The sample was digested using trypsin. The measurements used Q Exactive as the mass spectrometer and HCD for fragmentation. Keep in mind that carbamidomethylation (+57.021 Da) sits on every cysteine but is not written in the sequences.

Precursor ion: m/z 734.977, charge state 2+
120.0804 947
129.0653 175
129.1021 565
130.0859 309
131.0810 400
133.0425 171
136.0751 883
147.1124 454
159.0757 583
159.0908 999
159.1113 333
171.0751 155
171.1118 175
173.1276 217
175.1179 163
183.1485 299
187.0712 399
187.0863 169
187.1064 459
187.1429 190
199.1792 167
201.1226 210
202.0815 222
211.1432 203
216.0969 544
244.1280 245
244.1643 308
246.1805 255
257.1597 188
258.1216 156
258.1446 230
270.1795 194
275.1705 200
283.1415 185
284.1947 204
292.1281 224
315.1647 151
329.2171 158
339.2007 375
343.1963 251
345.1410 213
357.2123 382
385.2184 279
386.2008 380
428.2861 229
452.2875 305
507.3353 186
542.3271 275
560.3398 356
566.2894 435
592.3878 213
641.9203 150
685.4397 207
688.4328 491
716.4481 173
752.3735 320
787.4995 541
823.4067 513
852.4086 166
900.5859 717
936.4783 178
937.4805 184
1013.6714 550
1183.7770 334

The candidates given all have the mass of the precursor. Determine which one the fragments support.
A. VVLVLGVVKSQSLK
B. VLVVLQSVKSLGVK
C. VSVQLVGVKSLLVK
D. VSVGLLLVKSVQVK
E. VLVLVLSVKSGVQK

Pick D, VSVGLLLVKSVQVK. Counting the matched b and y ions gives 2 for A, 3 for B, 7 for C, 14 for D and 3 for E.

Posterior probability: 99%
Labelled peaks: y8 (900.59), y1-H2O (129.10), y9 (1013.67), y7 (787.50), y6 (688.43), b2 (187.11), y1 (147.11), y3-NH3 (357.21), y5 (560.34), y11 (1183.78), a2 (159.11), y1-NH3 (130.09), y5-H2O (542.33), y2 (246.18), b4 (343.20), int(SVG) (244.13), int(LVKS) (428.29), y11 2+ (592.39), y13 2+ (685.44), int(GLL) (284.19), int(VGL) (270.18), y9 2+ (507.34), int(SVQ) (315.16), y12 2+ (641.92)